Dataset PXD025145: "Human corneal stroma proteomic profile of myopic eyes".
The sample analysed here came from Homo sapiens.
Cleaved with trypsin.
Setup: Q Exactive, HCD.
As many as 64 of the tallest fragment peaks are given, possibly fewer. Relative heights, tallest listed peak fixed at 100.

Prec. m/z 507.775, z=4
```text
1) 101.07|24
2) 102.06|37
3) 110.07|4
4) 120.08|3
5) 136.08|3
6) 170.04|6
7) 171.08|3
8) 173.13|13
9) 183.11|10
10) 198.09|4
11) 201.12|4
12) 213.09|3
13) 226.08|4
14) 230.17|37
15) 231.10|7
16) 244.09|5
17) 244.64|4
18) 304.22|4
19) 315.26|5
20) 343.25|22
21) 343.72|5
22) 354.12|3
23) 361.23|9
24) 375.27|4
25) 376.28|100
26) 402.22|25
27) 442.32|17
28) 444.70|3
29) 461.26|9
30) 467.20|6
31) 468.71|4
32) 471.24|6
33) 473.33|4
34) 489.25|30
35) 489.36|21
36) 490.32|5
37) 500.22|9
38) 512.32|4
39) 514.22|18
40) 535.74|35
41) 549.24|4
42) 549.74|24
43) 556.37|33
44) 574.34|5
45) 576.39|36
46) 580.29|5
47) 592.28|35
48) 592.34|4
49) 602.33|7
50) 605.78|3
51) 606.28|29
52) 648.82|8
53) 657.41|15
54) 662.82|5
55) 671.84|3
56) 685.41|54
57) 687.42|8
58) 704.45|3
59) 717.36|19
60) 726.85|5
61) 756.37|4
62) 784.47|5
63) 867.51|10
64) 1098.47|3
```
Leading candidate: unknown